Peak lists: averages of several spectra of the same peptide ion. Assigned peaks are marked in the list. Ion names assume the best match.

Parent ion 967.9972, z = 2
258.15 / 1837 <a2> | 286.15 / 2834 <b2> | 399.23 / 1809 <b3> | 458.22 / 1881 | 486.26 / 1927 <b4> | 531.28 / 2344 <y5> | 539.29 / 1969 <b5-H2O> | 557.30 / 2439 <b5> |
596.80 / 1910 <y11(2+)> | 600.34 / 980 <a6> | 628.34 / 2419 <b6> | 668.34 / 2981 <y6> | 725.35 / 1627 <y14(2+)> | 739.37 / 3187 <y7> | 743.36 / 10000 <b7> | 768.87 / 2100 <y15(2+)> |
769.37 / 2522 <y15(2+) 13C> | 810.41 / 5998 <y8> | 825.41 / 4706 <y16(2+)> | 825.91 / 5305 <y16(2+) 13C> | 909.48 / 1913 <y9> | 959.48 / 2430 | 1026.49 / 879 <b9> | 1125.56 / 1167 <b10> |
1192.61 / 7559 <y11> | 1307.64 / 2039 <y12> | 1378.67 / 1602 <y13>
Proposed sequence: WVLSAADPWVAAHGDLAR
ID confidence: high, 98%
Other possibilities: none
Elemental formula: C89H131N25O24
Theoretical neutral mass: 1933.9799 Da
Explained intensity: 94%
Stretches of unproven order: W1-V2, P8-W9, G14-R18

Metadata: The sample was taken from Zea mays. Fragmentation by CID.